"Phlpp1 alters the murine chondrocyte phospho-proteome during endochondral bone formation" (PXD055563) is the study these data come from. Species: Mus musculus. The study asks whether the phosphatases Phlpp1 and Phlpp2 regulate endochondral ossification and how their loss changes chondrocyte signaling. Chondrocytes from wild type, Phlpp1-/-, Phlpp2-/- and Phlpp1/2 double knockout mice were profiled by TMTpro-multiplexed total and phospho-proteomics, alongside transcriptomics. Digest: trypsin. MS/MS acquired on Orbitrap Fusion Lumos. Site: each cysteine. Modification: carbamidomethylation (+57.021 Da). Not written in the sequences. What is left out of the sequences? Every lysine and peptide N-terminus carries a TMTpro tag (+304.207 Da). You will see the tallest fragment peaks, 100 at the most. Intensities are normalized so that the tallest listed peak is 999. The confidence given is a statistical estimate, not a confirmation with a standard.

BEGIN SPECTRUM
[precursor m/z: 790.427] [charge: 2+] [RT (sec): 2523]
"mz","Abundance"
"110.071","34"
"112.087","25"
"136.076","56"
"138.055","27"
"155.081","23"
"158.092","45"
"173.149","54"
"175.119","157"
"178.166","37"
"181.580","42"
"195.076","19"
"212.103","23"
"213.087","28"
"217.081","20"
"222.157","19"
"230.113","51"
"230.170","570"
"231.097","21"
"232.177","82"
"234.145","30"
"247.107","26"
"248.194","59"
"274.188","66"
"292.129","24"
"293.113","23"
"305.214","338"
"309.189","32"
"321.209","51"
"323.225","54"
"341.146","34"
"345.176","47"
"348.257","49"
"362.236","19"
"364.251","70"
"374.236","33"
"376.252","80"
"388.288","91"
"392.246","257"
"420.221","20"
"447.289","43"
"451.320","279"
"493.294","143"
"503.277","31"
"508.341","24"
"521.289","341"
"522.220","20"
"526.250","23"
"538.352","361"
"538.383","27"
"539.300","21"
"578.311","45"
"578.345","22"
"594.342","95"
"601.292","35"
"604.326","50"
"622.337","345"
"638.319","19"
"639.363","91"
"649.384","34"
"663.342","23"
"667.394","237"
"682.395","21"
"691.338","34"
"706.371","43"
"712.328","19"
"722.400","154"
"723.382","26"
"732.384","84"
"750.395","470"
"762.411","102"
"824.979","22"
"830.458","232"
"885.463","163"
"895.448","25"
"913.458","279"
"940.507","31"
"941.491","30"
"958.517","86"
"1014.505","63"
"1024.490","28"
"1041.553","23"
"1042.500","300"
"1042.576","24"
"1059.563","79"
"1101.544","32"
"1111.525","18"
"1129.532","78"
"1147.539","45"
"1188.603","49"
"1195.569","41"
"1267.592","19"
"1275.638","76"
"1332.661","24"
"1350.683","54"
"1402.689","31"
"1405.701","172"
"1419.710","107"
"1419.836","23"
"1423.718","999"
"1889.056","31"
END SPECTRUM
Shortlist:
- SETQEYSK - more likely than not
Precursor neutral mass: 1578.839 Da
Peaks accounted for:
Imm-Y: 136.08
intact tag: 305.21
a(1): 364.25
b(1): 392.25
y(1): 451.32
a(2): 493.29
b(2)-H2O: 503.28
b(2): 521.29
internal TQEY: 522.22
y(2): 538.35
a(3): 594.34
b(3)-H2O: 604.33
b(3): 622.34
a(4): 722.40
b(4)-H2O: 732.38
b(4): 750.40
y(4): 830.46
y(5)-H2O: 940.51
y(5)-NH3: 941.49
y(5): 958.52
a(6): 1014.51
b(6)-H2O: 1024.49
y(6)-H2O: 1041.55
b(6): 1042.50
y(6): 1059.56
a(7): 1101.54
b(7)-H2O: 1111.53
b(7): 1129.53
y(7): 1188.60